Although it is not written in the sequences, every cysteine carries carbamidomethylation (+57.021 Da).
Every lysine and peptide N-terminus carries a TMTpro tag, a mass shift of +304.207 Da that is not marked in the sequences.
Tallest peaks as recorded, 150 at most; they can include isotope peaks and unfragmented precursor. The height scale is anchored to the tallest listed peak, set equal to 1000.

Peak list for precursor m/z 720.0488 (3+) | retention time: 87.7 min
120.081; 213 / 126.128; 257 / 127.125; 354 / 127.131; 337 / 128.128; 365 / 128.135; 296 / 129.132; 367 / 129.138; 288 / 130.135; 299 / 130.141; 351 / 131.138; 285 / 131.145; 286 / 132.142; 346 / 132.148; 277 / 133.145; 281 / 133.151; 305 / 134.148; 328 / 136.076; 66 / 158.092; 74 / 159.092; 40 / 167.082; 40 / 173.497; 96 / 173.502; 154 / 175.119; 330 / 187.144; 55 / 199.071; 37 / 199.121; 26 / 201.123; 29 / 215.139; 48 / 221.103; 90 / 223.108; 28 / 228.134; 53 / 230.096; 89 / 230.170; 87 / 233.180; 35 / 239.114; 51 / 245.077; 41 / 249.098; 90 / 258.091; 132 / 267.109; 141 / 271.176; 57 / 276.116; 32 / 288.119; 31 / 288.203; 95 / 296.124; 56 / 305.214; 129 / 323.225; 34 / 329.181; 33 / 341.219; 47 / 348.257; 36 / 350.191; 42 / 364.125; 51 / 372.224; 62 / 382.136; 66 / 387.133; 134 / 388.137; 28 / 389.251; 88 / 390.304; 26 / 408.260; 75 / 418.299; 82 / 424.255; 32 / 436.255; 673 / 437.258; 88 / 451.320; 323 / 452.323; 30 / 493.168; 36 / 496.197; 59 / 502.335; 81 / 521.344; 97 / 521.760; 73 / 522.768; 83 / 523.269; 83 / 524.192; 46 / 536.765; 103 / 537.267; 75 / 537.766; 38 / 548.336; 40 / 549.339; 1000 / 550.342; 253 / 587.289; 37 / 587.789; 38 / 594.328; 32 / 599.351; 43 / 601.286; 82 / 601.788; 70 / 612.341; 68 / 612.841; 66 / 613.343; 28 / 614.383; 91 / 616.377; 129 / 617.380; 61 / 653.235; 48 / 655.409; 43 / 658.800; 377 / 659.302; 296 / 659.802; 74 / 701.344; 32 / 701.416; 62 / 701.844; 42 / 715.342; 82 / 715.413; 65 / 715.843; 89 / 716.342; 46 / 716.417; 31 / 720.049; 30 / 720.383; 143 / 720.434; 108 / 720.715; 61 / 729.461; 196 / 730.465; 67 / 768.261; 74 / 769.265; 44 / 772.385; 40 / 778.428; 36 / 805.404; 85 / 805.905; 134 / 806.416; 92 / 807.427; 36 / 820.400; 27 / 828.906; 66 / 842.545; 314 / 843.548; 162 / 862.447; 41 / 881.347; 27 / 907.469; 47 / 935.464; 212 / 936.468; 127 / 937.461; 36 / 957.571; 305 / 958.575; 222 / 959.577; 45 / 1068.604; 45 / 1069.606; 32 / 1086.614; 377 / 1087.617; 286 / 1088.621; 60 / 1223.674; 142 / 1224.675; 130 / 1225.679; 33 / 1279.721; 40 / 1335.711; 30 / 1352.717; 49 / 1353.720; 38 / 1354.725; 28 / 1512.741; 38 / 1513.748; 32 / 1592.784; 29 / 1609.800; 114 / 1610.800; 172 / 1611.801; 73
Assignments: [(126.128, "reporter ion"), (127.125, "reporter ion"), (127.131, "reporter ion"), (128.128, "reporter ion"), (128.135, "reporter ion"), (129.132, "reporter ion"), (129.138, "reporter ion"), (130.135, "reporter ion"), (130.141, "reporter ion"), (131.138, "reporter ion"), (131.145, "reporter ion"), (132.142, "reporter ion"), (132.148, "reporter ion"), (133.145, "reporter ion"), (133.151, "reporter ion"), (134.148, "reporter ion"), (158.092, "y(1)-NH3"), (175.119, "y(1)"), (187.144, "internal IT-CO"), (215.139, "internal IT"), (228.134, "internal LN"), (230.096, "internal PC-CO"), (239.114, "internal EH-CO"), (245.077, "internal ED"), (249.098, "internal EH-H2O"), (258.091, "internal PC"), (267.109, "internal EH"), (271.176, "y(2)-NH3"), (288.203, "y(2)"), (305.214, "tag ion"), (329.181, "internal NIT"), (341.219, "internal LLN"), (364.125, "internal HED-H2O"), (372.224, "y(3)-NH3"), (382.136, "internal HED"), (387.133, "internal PCE"), (388.137, "internal PCE iso1"), (389.251, "y(3)"), (408.260, "a(1)"), (436.255, "b(1)"), (437.258, "b(1) iso1"), (502.335, "y(4)"), (521.344, "a(2)"), (524.192, "internal PCEH"), (536.765, "b(6)²⁺"), (537.267, "b(6)²⁺ iso1"), (537.766, "b(6)²⁺ iso2"), (549.339, "b(2)"), (550.342, "b(2) iso1"), (599.351, "y(5)-NH3"), (601.286, "b(7)²⁺"), (601.788, "b(7)²⁺ iso1"), (612.341, "y(10)²⁺"), (612.841, "y(10)²⁺ iso1"), (613.343, "y(10)²⁺ iso2"), (616.377, "y(5)"), (617.380, "y(5) iso1"), (653.235, "internal PCEHE"), (658.800, "b(8)²⁺"), (659.302, "b(8)²⁺ iso1"), (659.802, "b(8)²⁺ iso2"), (715.342, "b(9)²⁺"), (715.843, "b(9)²⁺ iso1"), (716.342, "b(9)²⁺ iso2"), (720.049, "parent³⁺"), (729.461, "y(6)"), (730.465, "y(6) iso1"), (768.261, "internal PCEHED"), (769.265, "internal PCEHED iso1"), (805.404, "y(13)²⁺"), (805.905, "y(13)²⁺ iso1"), (820.400, "b(11)-NH3²⁺"), (828.906, "b(11)²⁺"), (842.545, "y(7)"), (843.548, "y(7) iso1"), (907.469, "a(5)"), (935.464, "b(5)"), (936.468, "b(5) iso1"), (957.571, "y(8)"), (958.575, "y(8) iso1"), (959.577, "y(8) iso2"), (1068.604, "y(9)-H2O"), (1069.606, "y(9)-H2O iso1"), (1086.614, "y(9)"), (1087.617, "y(9) iso1"), (1088.621, "y(9) iso2"), (1223.674, "y(10)"), (1224.675, "y(10) iso1"), (1225.679, "y(10) iso2"), (1352.717, "y(11)"), (1353.720, "y(11) iso1"), (1354.725, "y(11) iso2"), (1512.741, "y(12)"), (1513.748, "y(12) iso1"), (1592.784, "y(13)-NH3"), (1609.800, "y(13)"), (1610.800, "y(13) iso1"), (1611.801, "y(13) iso2")]
Best match: MIPCEHEDLLNITLR - 99%
PTMs: only the fixed ones | Elemental formula: C87[13C]7H157N23[15N]2O28S2 | Monoisotopic mass: 2157.1247 Da | Mass error: -0.1 ppm | Intensity explained: 82% | Precursor neutral mass: 2157.125 Da | Residues the ladder does not order: none

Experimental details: Sample: Rattus norvegicus. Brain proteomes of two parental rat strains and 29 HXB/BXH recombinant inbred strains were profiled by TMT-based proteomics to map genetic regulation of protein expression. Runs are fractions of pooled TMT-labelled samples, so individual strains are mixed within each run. Digested with trypsin. Instrument and fragmentation method: Orbitrap Fusion, HCD.